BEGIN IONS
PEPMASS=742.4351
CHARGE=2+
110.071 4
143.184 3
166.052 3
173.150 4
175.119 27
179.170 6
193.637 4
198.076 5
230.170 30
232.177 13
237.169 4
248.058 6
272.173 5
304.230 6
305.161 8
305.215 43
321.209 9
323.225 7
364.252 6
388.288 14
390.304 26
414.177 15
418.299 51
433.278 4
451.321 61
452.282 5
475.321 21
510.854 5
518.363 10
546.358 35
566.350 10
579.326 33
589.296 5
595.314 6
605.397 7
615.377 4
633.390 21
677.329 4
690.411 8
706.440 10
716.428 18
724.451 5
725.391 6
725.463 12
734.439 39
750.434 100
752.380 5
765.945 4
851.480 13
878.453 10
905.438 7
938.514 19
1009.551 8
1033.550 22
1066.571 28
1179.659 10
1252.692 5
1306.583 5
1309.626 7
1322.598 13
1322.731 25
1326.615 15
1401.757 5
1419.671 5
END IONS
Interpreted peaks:
y(1) +K[TMTpro]: 451.321
y(2) +D: 566.350
y(4) +PS: 750.434
y(5) +T: 851.480
y(6) +S: 938.514
y(7) +A: 1009.551
y(8) +G: 1066.571
b(1) +[TMTpro]-L: 418.299
b(2) +G: 475.321
b(3) +A: 546.358
b(4) +S: 633.390
b(5) +T: 734.439
b(8) +PSD: 1033.550
b(4)-H2O: 615.377
b(5)-H2O: 716.428
a(1): 390.304
a(3): 518.363
a(4): 605.397
a(5): 706.440
tag ion: 305.215
Likeliest peptide: [TMTpro]-LGASTPSDK[TMTpro], 99%
Molecular formula: C52[13C]14H112N12[15N]4O21; Calculated monoisotopic mass: 1482.8539 Da; Bonds covered: 7 of 8; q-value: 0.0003; Taxon: Mus musculus; Observed mass: 1482.856 Da; Stretches of unproven order: P6-S7

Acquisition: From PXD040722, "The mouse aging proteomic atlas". organism=Mus musculus. Recorded for this sample: strain: C57BL/6J; genotype: wild type; mixed in run: ages 6, 15, 24 and 30 months. Digestion enzyme: trypsin. Recorded on Orbitrap Fusion Lumos.